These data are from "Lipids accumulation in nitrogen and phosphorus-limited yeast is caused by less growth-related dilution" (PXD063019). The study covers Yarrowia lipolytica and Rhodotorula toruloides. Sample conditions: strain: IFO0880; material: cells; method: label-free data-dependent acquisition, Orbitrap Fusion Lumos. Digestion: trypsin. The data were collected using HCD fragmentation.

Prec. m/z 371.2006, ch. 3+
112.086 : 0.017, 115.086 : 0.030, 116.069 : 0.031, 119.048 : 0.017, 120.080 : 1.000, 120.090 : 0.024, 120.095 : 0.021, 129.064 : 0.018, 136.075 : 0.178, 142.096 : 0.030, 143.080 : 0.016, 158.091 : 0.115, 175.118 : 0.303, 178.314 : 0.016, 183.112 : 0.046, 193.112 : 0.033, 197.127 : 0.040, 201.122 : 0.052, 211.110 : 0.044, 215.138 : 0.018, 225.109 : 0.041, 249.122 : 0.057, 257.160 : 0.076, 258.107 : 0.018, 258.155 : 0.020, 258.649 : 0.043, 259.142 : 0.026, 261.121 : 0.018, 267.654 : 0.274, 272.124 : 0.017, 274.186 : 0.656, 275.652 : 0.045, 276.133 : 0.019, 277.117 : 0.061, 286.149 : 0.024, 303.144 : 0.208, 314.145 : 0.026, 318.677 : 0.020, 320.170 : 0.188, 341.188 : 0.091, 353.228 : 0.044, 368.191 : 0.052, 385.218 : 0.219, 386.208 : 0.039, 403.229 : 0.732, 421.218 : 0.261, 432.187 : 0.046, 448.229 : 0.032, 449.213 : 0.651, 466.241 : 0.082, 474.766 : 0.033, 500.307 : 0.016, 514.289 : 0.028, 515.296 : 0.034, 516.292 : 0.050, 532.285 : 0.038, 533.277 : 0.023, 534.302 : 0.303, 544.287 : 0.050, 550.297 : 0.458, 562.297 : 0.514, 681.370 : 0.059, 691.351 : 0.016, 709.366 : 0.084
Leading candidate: YREIFEVR
Assignment confidence: 0.99
PTMs: none
Calculated mass: 1110.5822 Da
Precursor mass error: -2.0 ppm
Intensity explained: 83%
Cleavages seen: 7 of 7
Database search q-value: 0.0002
Precursor neutral mass: 1110.580 Da
Residues whose order the peaks leave open: none
Annotation:
  175.118 y1 +R
  274.186 y2 +V
  403.229 y3 +E
  550.297 y4 +F
  275.652 y4++
  474.766 y7++ +REI
  320.170 b2 +YR
  449.213 b3 +E
  225.109 b3++
  562.297 b4 +I
  709.366 b5 +F
  158.091 y1-NH3
  257.160 y2-NH3
  385.218 y3-H2O
  193.112 y3-H2O++
  532.285 y4-H2O
  303.144 b2-NH3
  432.187 b3-NH3
  544.287 b4-H2O
  691.351 b5-H2O
  421.218 a3
  534.302 a4
  681.370 a5
  249.122 internal FE-CO
  258.155 internal RE-CO
  277.117 internal FE
  286.149 internal RE
  112.086 R-NH3 immonium
  120.080 F immonium
  136.075 Y immonium